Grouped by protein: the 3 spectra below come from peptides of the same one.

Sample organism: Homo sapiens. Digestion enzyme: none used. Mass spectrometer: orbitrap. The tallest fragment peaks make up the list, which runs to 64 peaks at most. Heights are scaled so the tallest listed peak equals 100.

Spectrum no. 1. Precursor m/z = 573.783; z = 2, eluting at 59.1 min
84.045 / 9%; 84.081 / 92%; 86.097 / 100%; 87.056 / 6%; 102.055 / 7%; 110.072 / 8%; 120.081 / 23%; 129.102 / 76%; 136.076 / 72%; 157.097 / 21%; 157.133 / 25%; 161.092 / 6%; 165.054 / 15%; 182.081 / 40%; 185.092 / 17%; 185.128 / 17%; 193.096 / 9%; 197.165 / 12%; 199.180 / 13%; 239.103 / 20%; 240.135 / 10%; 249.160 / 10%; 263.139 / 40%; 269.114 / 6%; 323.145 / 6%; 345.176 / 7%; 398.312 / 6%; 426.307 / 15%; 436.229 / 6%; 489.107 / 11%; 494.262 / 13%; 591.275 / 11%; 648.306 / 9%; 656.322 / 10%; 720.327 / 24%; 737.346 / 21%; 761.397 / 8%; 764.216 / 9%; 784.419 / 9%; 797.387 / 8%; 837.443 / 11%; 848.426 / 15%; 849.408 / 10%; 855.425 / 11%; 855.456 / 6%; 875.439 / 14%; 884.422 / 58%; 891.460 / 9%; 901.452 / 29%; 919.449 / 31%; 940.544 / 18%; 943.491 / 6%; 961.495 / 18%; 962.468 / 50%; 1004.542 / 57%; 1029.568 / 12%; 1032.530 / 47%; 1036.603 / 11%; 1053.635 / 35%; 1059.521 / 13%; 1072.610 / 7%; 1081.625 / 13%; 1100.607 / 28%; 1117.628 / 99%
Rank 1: SPSNLRDNPF
Probability correct: 0.99
Fragment annotation: 86.10 [imm L/I]; 87.06 [imm N]; 120.08 [imm F]; 157.10 [a2]; 185.09 [b2]; 263.14 [y2]; 648.31 [y5]; 761.40 [y6]; 875.44 [y7]; 884.42 [b8]; 962.47 [y8]; 1059.52 [y9]

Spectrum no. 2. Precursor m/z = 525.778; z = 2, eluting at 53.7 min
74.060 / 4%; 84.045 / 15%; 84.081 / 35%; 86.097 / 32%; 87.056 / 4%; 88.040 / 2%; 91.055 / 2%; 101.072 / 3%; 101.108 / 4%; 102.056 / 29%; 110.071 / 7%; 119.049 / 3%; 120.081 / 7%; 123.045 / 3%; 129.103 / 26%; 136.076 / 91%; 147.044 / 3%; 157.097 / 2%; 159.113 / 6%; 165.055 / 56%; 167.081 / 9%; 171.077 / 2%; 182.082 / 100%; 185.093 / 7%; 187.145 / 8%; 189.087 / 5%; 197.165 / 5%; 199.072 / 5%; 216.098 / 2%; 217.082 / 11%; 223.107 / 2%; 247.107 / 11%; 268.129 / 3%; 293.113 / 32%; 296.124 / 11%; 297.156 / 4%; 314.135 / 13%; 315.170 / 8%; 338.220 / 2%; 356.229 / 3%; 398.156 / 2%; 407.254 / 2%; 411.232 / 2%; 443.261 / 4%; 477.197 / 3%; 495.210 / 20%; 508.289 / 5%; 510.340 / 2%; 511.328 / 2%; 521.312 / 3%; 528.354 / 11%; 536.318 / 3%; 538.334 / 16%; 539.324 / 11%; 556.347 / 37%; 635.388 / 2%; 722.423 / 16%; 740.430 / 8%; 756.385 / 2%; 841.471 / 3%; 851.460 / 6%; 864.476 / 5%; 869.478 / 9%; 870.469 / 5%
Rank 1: KLNSLPSEY
Probability correct: 0.99
Fragment annotation: 84.05 [imm E-H2O]; 84.08 [imm K-NH3]; 86.10 [imm L/I]; 87.06 [imm N]; 101.11 [a1]; 102.06 [imm E]; 136.08 [imm Y]; 157.10 [PS-CO internal]; 167.08 [PS-H2O internal]; 182.08 [y1]; 185.09 [PS internal]; 189.09 [SE-CO internal]; 199.07 [SE-H2O internal]; 217.08 [SE internal]; 293.11 [y2-H2O]; 296.12 [PSE-H2O internal]; 297.16 [LNS-H2O internal]; 314.14 [PSE internal]; 315.17 [LNS internal]; 338.22 [b3-H2O]; 356.23 [b3]; 398.16 [y3]; 443.26 [b4]; 477.20 [y4-H2O]; 495.21 [y4]; 528.35 [a5]; 538.33 [b5-H2O]; 539.32 [b5-NH3]; 556.35 [b5]; 635.39 [b6-H2O]; 722.42 [b7-H2O]; 740.43 [b7]; 851.46 [b8-H2O]; 869.48 [b8]

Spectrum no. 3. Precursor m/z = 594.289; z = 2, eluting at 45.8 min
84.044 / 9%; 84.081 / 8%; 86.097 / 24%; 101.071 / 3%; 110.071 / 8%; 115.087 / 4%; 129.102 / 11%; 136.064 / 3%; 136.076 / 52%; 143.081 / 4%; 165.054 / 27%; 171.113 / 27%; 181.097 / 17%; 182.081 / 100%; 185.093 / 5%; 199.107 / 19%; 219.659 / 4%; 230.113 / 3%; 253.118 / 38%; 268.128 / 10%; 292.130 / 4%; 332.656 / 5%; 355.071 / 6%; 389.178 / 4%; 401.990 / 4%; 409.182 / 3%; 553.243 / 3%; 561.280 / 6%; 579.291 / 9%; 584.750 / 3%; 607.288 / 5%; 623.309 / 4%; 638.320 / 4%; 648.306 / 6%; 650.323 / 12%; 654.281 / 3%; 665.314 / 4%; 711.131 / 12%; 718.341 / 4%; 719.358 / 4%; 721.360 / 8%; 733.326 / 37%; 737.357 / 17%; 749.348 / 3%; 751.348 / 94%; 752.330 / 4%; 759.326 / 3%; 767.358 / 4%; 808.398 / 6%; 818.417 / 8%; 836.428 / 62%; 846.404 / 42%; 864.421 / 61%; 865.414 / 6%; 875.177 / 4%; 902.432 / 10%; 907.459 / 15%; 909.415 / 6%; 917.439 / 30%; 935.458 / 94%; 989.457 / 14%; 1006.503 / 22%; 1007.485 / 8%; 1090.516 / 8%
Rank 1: PTSPSHGSIAAY
Probability correct: 0.99
Fragment annotation: 86.10 [imm L/I]; 110.07 [imm H]; 115.09 [AA-CO internal]; 136.08 [imm Y]; 143.08 [AA internal]; 171.11 [a2]; 181.10 [b2-H2O]; 182.08 [y1]; 185.09 [SP internal]; 199.11 [b2]; 253.12 [y2]; 268.13 [b3-H2O]; 332.66 [b7^2]; 409.18 [SPSH internal]; 579.29 [a6]; 607.29 [b6]; 733.33 [b8-H2O]; 836.43 [a9]; 846.40 [b9-H2O]; 864.42 [b9]; 902.43 [y9]; 907.46 [a10]; 935.46 [b10]; 1006.50 [b11]; 1090.52 [y11]

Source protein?
Pleckstrin homology domain-containing family A member 5 (PLEKHA5, Q9HAU0).

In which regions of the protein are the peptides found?
KLNSLPSEY (345-353), PTSPSHGSIAAY (542-553), SPSNLRDNPF (937-946).

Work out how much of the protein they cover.
That is 31 of 1116 residues, so 3%.